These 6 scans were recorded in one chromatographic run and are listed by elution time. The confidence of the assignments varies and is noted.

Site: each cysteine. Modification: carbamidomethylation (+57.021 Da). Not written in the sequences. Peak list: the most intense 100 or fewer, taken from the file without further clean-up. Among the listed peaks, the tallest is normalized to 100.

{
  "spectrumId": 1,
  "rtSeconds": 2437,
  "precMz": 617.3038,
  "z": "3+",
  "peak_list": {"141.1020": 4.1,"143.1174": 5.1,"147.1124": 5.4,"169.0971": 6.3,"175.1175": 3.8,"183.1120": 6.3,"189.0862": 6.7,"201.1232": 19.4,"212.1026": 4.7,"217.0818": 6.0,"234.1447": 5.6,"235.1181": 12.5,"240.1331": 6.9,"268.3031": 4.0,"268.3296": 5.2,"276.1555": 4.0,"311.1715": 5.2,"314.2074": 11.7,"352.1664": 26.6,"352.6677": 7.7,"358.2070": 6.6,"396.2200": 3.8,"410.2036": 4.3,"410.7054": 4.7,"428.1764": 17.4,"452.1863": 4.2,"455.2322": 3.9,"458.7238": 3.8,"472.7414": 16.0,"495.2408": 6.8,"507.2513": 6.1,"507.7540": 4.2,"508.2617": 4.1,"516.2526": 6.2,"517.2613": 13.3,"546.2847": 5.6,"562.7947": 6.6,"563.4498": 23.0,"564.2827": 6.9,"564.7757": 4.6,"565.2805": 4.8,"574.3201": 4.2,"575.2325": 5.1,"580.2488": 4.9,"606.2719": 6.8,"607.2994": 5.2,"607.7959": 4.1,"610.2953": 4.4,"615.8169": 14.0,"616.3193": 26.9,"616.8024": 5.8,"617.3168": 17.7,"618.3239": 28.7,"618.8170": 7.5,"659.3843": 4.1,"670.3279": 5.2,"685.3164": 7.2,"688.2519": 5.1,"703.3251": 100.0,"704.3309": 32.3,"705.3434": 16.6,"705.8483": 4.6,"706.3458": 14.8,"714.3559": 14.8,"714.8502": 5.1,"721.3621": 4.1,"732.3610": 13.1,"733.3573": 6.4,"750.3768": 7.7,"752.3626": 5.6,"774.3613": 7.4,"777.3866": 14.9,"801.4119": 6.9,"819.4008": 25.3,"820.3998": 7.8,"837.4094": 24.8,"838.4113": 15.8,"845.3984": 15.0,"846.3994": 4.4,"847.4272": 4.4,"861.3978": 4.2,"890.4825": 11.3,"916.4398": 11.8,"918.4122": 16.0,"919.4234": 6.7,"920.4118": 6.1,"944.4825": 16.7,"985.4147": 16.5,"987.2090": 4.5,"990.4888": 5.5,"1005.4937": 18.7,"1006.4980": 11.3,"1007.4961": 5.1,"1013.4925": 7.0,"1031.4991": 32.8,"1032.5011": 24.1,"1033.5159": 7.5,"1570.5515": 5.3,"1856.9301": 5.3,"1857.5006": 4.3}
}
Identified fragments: 703.3251 (y7); 704.3309 (y7+i); 352.1664 (y7²⁺); 819.4008 (b8-H2O); 837.4094 (b8); 1005.4937 (b10); 428.1764 (internal-PGGTD); 838.4113 (b8+i); 845.3984 (y9); 732.3610 (b7-H2O); 916.4398 (y10); 1006.4980 (b10+i); 820.3998 (b8-H2O+i); 352.6677 (y7²⁺+i); 750.3768 (b7); 774.3613 (y8); 685.3164 (y7-H2O); 1013.4925 (y11); 240.1331 (internal-PAA); 606.2719 (y6); 169.0971 (b2); 507.2513 (y11²⁺); 147.1124 (y1); 311.1715 (internal-PAAA); 1007.4961 (b10+2i); 212.1026 (internal-PGG); 846.3994 (y9+i); 507.7540 (y11²⁺+i); 141.1020 (a2); 276.1555 (y2); 458.7238 (y10²⁺)
Peptide matches:
1. APVQ(+0.98)PQQSPAAAPGGTDEK 0.40
2. APVQPQQ(+0.98)SPAAAPGGTDEK 0.35
3. APVQPQ(+0.98)QSPAAAPGGTDEK 0.20
The peaks do not settle the modification site.
Observed mass: 1848.890 Da

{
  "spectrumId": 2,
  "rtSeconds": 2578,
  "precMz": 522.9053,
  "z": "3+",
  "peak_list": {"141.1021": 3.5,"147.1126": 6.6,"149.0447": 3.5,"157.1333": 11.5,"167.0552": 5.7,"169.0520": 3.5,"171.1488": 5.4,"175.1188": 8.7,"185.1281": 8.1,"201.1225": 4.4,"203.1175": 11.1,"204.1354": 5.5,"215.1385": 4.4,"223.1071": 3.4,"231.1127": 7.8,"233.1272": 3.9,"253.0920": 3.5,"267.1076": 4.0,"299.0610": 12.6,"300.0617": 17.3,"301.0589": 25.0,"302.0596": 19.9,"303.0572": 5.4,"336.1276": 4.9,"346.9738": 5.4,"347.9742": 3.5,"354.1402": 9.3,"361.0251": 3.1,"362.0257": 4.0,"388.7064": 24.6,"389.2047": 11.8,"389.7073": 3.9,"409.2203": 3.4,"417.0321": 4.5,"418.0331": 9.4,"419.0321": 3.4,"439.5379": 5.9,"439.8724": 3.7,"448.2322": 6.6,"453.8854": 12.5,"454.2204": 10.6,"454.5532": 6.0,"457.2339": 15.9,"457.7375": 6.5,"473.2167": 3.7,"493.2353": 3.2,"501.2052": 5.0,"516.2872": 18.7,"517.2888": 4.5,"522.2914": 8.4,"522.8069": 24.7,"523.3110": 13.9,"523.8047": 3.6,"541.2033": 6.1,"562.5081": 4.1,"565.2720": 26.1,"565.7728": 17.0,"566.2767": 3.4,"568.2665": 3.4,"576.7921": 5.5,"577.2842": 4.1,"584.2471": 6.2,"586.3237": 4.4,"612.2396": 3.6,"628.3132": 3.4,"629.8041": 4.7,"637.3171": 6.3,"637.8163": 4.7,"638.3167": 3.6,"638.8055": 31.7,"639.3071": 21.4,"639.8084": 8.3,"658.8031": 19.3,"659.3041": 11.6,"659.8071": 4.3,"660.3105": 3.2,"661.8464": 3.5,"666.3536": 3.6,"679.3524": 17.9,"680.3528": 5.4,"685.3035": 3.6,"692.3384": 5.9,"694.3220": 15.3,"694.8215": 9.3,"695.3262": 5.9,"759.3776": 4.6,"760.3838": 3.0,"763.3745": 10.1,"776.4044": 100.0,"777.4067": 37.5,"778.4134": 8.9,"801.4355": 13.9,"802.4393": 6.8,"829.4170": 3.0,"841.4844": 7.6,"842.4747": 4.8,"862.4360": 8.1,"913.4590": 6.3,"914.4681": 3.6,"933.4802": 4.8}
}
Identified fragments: 776.4044 (y6); 777.4067 (y6+i); 638.8055 (y10²⁺); 565.2720 (y9²⁺); 388.7064 (y6²⁺); 639.3071 (y10²⁺+i); 516.2872 (y4); 679.3524 (y5); 565.7728 (y9²⁺+i); 457.2339 (y7²⁺); 389.2047 (y6²⁺+i); 354.1402 (internal-SEH); 778.4134 (y6+2i); 175.1188 (y1); 639.8084 (y10²⁺+2i); 457.7375 (y7²⁺+i); 913.4590 (y7); 680.3528 (y5+i); 501.2052 (internal-FSEH); 336.1276 (internal-SEH-H2O); 629.8041 (y10-H2O²⁺); 759.3776 (y6-NH3); 517.2888 (y4+i); 389.7073 (y6²⁺+2i); 914.4681 (y7+i); 566.2767 (y9²⁺+2i); 760.3838 (y6-NH3+i)
Peptide matches:
1. (+42.01)-M(+15.99)TFSEHPYNNLR 0.99
Calculated mass: 1565.6933 Da | Bonds covered: 7 of 11 | Observed mass: 1565.694 Da | Order not shown by the fragments: M1-T2, S4-E5, N9-L11

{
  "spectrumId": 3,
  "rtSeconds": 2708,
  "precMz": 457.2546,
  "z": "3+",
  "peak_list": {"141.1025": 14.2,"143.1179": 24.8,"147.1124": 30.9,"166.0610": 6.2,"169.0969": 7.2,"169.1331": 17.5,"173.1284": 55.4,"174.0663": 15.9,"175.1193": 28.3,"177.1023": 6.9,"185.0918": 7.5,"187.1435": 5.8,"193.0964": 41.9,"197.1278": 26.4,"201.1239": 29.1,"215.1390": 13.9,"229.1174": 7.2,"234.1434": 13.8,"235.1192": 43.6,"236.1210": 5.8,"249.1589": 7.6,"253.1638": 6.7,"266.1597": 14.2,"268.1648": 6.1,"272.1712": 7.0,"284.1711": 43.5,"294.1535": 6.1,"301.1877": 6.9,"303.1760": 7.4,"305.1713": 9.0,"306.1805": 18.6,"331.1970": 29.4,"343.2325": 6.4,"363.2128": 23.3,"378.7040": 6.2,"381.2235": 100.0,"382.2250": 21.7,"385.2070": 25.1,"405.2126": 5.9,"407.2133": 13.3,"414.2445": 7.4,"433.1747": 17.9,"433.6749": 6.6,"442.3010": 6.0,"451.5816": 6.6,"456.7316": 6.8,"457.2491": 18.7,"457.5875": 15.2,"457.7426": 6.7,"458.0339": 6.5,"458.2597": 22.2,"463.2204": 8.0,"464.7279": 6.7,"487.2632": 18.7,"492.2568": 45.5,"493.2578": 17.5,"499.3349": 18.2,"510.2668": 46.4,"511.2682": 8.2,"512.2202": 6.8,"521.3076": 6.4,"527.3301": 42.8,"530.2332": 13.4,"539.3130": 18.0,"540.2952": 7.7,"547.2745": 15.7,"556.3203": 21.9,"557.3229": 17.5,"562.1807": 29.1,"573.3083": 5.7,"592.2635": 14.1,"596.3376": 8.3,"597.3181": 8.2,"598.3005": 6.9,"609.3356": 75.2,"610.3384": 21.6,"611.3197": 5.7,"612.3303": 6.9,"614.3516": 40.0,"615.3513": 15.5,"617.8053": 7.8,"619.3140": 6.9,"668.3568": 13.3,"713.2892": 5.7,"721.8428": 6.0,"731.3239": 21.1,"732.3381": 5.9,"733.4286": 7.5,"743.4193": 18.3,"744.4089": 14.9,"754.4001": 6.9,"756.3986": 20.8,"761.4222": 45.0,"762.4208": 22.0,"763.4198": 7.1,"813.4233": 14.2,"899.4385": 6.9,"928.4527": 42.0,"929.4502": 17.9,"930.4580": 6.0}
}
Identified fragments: 381.2235 (y3); 609.3356 (y5); 510.2668 (y4); 492.2568 (y4-H2O); 761.4222 (b7); 284.1711 (y2); 928.4527 (y8); 614.3516 (b6); 147.1124 (y1); 363.2128 (y3-H2O); 762.4208 (b7+i); 382.2250 (y3+i); 610.3384 (y5+i); 756.3986 (y6); 539.3130 (b5-H2O); 929.4502 (y8+i); 493.2578 (y4-H2O+i); 615.3513 (b6+i); 266.1597 (y2-H2O); 813.4233 (y7); 407.2133 (y7²⁺); 305.1713 (y5²⁺); 596.3376 (b6-H2O); 511.2682 (y4+i); 597.3181 (b6-NH3); 540.2952 (b5-NH3); 763.4198 (b7+2i); 612.3303 (b11²⁺); 464.7279 (y8²⁺); 451.5816 (parent-NH3³⁺); 343.2325 (b3); 378.7040 (y6²⁺); 930.4580 (y8+2i); 442.3010 (b4)
Peptide matches:
1. KLTVN(+0.98)GFVEPHK 0.99
Calculated mass: 1368.7402 Da | Bonds covered: 9 of 11 | Observed mass: 1368.742 Da | Order not shown by the fragments: K1-T3

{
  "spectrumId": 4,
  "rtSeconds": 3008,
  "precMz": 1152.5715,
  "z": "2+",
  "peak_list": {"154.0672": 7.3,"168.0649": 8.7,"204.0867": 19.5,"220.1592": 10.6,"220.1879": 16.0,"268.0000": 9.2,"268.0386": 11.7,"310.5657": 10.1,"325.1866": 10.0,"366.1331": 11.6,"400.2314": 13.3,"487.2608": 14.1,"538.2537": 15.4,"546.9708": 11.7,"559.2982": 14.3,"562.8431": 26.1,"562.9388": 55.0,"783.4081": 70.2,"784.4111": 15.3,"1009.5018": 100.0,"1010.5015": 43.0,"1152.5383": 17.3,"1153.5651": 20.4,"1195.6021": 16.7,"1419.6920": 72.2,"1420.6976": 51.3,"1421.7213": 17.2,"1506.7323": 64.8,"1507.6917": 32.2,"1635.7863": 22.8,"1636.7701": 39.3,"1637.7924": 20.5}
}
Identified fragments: 1009.5018 (y10); 1419.6920 (y14); 783.4081 (y8); 1506.7323 (y15); 1420.6976 (y14+i); 1010.5015 (y10+i); 784.4111 (y8+i); 487.2608 (y4); 400.2314 (y3)
Peptide matches:
1. LQQGAGLESPQGQPEPGAASPQR as its M+1 isotope 0.90
Calculated mass: 2302.1302 Da | Bonds covered: 6 of 22 | Observed mass: 2303.128 Da (M+1 peak) | Order not shown by the fragments: L1-E8, P10-Q13, P14-E15, P16-A19, P21-R23

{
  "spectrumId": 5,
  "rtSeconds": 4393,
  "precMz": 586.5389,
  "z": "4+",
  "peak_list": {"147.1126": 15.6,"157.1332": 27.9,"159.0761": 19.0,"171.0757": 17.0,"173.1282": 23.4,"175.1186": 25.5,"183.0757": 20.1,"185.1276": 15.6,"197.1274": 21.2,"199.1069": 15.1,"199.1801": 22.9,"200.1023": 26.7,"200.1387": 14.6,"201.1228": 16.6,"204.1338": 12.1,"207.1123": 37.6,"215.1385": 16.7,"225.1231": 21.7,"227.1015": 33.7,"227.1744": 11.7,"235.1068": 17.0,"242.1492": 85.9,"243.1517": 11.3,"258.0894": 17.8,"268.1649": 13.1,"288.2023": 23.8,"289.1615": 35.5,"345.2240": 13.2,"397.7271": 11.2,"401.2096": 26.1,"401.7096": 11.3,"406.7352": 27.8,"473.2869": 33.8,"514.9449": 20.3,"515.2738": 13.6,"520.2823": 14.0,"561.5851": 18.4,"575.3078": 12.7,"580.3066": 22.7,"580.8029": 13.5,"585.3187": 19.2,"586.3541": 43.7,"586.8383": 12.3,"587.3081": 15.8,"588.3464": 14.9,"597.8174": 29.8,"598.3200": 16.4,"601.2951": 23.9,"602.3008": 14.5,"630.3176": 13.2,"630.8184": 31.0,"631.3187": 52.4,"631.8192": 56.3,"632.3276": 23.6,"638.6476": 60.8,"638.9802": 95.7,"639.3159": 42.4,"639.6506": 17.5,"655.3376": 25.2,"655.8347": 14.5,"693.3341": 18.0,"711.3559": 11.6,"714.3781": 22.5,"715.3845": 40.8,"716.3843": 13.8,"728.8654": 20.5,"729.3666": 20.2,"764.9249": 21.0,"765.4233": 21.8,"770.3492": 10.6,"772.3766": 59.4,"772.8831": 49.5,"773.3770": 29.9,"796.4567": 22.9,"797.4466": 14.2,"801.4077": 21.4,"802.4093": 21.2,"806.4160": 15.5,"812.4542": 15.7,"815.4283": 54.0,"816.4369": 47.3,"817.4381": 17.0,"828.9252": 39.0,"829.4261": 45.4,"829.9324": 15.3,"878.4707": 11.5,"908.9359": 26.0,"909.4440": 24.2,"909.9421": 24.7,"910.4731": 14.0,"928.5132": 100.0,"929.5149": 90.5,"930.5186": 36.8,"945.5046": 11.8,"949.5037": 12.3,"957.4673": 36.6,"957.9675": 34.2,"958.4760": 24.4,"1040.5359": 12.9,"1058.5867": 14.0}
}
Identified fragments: 638.9802 (y16³⁺+i); 638.6476 (y16³⁺); 772.3766 (y13²⁺); 772.8831 (y13²⁺+i); 829.4261 (y14²⁺+i); 639.3159 (y16³⁺+2i); 828.9252 (y14²⁺); 957.4673 (y16²⁺); 289.1615 (y2); 957.9675 (y16²⁺+i); 597.8174 (y10²⁺); 200.1023 (b2); 908.9359 (y15²⁺); 175.1186 (y1); 655.3376 (y11²⁺); 909.9421 (y15²⁺+2i); 958.4760 (y16²⁺+2i); 909.4440 (y15²⁺+i); 728.8654 (y12²⁺); 729.3666 (y12²⁺+i); 183.0757 (b2-NH3); 693.3341 (y6-H2O); 639.6506 (y16³⁺+3i); 598.3200 (y10²⁺+i); 829.9324 (y14²⁺+2i); 655.8347 (y11²⁺+i); 711.3559 (y6)
Peptide matches:
1. AQTGAPCLSFDIVRDHLGDNR as its M+1 isotope 0.90
Calculated mass: 2341.1233 Da | Bonds covered: 11 of 20 | Observed mass: 2342.126 Da (M+1 peak) | Order not shown by the fragments: A1-Q2, T3-A5, I12-D15, H16-D19

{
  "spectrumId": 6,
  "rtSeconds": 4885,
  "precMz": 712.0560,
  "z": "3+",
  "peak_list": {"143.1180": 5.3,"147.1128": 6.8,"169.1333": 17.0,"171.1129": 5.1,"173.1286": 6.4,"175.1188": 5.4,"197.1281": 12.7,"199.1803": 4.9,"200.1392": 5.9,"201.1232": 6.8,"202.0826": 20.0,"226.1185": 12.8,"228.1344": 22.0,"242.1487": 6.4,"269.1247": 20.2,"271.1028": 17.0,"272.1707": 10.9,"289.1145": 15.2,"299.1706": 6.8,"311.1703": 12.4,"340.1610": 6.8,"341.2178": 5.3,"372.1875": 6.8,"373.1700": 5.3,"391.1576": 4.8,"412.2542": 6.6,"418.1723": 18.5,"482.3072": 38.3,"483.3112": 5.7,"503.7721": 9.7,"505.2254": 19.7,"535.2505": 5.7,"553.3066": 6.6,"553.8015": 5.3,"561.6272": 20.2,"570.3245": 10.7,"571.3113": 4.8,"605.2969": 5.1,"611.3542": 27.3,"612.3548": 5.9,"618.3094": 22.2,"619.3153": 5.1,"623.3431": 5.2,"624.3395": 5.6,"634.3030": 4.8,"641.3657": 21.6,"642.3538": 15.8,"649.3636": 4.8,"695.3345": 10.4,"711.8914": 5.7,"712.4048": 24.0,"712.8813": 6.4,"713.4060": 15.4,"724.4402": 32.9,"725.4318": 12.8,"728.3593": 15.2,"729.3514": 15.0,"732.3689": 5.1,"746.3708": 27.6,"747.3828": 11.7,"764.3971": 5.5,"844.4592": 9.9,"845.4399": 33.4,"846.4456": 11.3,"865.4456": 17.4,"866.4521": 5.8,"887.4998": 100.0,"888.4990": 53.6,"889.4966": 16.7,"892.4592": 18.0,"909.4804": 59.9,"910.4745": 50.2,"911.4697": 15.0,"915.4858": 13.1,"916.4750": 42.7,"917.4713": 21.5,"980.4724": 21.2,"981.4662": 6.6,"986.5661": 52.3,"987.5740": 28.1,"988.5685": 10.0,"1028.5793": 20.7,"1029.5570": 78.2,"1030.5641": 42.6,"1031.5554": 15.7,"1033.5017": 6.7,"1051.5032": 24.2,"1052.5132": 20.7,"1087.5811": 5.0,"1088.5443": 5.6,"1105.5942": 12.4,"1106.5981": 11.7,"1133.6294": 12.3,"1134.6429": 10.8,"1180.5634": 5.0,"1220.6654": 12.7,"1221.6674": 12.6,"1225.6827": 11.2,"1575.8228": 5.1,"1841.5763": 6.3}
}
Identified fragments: 1029.5570 (y9); 909.4804 (b10); 916.4750 (y8); 1030.5641 (y9+i); 845.4399 (y7); 746.3708 (y6); 618.3094 (y5); 228.1344 (b3); 641.3657 (b7); 917.4713 (y8+i); 269.1247 (internal-PGN); 505.2254 (y4); 892.4592 (b10-NH3); 728.3593 (y6-H2O); 226.1185 (internal-APG); 311.1703 (internal-NPV); 1105.5942 (b12); 1106.5981 (b12+i); 846.4456 (y7+i); 1225.6827 (y11); 570.3245 (b6); 147.1128 (y1); 340.1610 (internal-APGN); 372.1875 (y3-H2O); 299.1706 (internal-AVQ); 412.2542 (internal-LAVQ); 200.1392 (a3); 624.3395 (b7-NH3); 143.1180 (a2); 373.1700 (y3-NH3); 341.2178 (b4); 171.1129 (b2); 619.3153 (y5+i); 1087.5811 (b12-H2O)
Peptide matches:
1. LGGLTQAPGNPVLAVQIN(+0.98)QDK 0.90
2. LGGLTQAPGNPVLAVQINQ(+0.98)DK 0.05
The peaks do not settle the modification site.
Calculated mass: 2133.1430 Da | Bonds covered: 13 of 20 | Observed mass: 2133.146 Da | Order not shown by the fragments: L1-G2, T5-Q6, P8-N10, P11-V12, N18-D20

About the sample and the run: The material is from Homo sapiens. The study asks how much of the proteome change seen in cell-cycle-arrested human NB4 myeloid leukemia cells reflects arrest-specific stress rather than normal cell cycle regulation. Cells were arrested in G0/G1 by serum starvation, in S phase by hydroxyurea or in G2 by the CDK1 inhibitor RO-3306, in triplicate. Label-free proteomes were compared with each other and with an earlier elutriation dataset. Experimental condition: strain: NB4; material: cells; medium: RPMI-1640; method: label-free nanoLC-MS/MS, Q Exactive, Top10 HCD. Digestion protease: trypsin. Fragmentation mode: HCD.